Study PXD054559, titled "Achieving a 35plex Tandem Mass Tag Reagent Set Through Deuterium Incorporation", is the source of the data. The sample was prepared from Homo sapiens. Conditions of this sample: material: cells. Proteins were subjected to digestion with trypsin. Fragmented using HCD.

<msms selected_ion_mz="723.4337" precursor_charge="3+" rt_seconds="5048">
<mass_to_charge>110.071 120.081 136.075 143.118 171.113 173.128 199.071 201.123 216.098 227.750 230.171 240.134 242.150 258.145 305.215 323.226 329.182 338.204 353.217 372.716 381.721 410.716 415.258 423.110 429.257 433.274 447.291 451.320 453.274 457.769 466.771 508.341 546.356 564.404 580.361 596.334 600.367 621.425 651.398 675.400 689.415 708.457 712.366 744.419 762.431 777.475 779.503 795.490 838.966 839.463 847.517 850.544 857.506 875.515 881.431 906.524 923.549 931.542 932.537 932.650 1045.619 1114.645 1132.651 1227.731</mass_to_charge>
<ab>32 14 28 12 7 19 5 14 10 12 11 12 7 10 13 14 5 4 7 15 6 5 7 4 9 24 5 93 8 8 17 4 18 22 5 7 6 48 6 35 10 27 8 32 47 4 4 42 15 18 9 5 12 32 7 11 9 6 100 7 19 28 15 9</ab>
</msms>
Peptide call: [+304.2071]-QLESLGISLQSSGIK[+304.2071] 99%
Mods: a TMTpro tag on the N-terminus and a TMTpro tag on K15
Molecular formula: C83[13C]14H168N20[15N]4O30
Monoisotopic mass: 2167.2709 Da
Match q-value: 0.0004
Species: Homo sapiens
Observed mass: 2167.279 Da
Residues the ladder does not order: none
Fragment ions: {"451.320": "y1 +K[+304.2071]", "564.404": "y2 +I", "621.425": "y3 +G", "708.457": "y4 +S", "795.490": "y5 +S", "923.549": "y6 +Q", "433.274": "b1 +[+304.2071]-Q", "546.356": "b2 +L", "675.400": "b3 +E", "762.431": "b4 +S", "875.515": "b5 +L", "932.537": "b6 +G", "1045.619": "b7 +I", "1132.651": "b8 +S", "777.475": "y5-H2O", "906.524": "y6-NH3", "453.274": "y6-H2O 2+", "744.419": "b4-H2O", "857.506": "b5-H2O", "1114.645": "b8-H2O", "1227.731": "b9-H2O", "847.517": "a5", "143.118": "int(LG-CO)", "171.113": "int(LG)", "173.128": "int(SL-CO)", "201.123": "int(SL)", "216.098": "int(QS)", "240.134": "int(SLG-H2O)", "242.150": "int(LQ)", "258.145": "int(SLG)", "329.182": "int(SLQ)", "305.215": "tag ion"}